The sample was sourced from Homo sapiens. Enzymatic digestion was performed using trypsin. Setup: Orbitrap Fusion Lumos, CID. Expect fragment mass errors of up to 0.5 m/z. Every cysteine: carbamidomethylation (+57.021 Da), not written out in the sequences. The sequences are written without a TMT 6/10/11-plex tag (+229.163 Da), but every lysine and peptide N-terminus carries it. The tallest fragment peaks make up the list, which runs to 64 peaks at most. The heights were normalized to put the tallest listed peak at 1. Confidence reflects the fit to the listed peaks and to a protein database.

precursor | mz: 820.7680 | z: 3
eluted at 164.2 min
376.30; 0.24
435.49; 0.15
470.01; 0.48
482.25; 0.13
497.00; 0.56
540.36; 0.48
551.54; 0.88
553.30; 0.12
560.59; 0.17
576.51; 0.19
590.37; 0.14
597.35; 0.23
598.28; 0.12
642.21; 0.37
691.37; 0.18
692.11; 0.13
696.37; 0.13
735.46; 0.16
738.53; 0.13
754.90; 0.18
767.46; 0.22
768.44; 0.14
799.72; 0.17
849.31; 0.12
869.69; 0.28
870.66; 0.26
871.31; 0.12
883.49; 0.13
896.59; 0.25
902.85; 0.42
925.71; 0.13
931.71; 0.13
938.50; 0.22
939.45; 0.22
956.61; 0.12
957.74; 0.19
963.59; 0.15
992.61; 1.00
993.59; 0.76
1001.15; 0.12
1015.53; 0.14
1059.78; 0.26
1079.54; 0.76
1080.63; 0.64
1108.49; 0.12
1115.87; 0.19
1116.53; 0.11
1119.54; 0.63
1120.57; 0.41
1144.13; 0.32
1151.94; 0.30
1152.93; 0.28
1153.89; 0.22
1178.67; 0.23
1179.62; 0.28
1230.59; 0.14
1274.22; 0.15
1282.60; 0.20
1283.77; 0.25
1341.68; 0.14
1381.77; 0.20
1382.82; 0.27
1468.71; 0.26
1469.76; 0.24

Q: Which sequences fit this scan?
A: LPLANMSYYVSPQAVDAVHR
Confidence: 0.99

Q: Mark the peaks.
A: 482.25 -> y4 | 597.35 -> y5 | 696.37 -> y6 | 767.46 -> y7 | 992.61 -> y9 | 497.00 -> y9²⁺ | 1079.54 -> y10 | 540.36 -> y10²⁺ | 1178.67 -> y11 | 1341.68 -> y12 | 1059.78 -> y19²⁺ | 553.30 -> b3 | 738.53 -> b5 | 956.61 -> b7 | 1119.54 -> b8 | 1282.60 -> b9 | 1381.77 -> b10 | 691.37 -> b10²⁺ | 1468.71 -> b11 | 938.50 -> b7-H2O | 598.28 -> y5 isotope | 768.44 -> y7 isotope | 993.59 -> y9 isotope | 1080.63 -> y10 isotope | 1120.57 -> b8 isotope | 1469.76 -> b11 isotope

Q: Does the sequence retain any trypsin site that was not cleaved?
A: None.

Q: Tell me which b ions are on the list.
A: b3, b5, b7, b8, b9, b10 and b11.

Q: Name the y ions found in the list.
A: y4, y5, y6, y7, y9, y10, y11, y12 and y19.

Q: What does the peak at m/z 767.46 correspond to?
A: m/z 767.46 is assigned as y7, that is, the last 7 residues (AVDAVHR), charge 1+.